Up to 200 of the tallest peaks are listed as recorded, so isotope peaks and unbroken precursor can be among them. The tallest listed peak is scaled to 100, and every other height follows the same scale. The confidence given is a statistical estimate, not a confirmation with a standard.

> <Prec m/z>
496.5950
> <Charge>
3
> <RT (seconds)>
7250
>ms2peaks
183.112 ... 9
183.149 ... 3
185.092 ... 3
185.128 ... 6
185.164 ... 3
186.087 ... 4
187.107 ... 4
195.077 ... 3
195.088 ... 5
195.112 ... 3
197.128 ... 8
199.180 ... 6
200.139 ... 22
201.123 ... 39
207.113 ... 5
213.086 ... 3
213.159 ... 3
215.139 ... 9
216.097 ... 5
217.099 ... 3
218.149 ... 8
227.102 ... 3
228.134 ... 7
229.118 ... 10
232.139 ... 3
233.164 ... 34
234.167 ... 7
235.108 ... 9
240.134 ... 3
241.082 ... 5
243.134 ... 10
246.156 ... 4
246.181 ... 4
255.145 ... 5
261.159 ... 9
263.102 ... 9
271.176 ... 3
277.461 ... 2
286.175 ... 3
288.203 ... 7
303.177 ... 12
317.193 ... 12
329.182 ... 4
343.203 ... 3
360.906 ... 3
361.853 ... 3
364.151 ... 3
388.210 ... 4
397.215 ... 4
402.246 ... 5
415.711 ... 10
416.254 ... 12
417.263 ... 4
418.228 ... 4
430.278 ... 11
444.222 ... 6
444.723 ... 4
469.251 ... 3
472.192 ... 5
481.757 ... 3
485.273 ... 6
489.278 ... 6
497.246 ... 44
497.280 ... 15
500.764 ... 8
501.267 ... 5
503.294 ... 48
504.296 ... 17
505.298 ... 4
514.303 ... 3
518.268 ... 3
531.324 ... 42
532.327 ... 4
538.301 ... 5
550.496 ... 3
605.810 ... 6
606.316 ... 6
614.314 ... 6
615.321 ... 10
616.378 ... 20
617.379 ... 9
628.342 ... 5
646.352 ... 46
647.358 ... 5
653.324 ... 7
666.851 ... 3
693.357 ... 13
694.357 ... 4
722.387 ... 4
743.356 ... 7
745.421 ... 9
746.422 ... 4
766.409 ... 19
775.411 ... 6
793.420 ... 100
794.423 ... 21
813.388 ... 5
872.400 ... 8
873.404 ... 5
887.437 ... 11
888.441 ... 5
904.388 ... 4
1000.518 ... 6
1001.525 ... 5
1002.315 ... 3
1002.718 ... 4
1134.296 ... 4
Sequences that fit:
1. KNELEEELSQLR (very strong)
Modified residues: none; Calculated mass: 1486.7627 Da; Explained intensity: 15%; Cleavages seen: 6 of 11; Residues whose order the peaks leave open: K1-L4, S9-Q10, L11-R12
Assignments:
288.203 → y2
503.294 → y4
616.378 → y5
745.421 → y6
485.273 → b4
614.314 → b5
743.356 → b6
872.400 → b7
271.176 → y2-NH3
504.296 → y4 iso1
505.298 → y4 iso2
617.379 → y5 iso1
746.422 → y6 iso1
873.404 → b7 iso1

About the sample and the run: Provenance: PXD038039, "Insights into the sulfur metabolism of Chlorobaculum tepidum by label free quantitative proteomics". The sample comes from Chlorobaculum tepidum TLS. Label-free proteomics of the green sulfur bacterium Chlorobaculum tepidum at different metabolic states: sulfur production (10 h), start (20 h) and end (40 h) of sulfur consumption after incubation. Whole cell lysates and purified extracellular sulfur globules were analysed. Experimental condition: material: whole cell lysate; time: 40 hours post incubation. Protein cleavage by trypsin. Precursors were fragmented using HCD.